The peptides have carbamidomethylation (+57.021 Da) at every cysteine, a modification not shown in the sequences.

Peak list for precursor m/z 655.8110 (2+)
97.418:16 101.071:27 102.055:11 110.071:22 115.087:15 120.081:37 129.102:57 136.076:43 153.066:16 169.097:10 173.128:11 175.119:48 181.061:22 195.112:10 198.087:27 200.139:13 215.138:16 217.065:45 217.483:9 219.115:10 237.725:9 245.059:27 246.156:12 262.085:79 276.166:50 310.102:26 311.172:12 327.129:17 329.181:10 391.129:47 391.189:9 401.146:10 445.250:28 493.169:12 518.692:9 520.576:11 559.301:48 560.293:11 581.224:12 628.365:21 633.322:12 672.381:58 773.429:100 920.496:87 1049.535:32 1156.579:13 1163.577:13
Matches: unknown

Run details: Digestion was done with trypsin. The peptide ions were fragmented by HCD; the mass spectrometer was Q Exactive.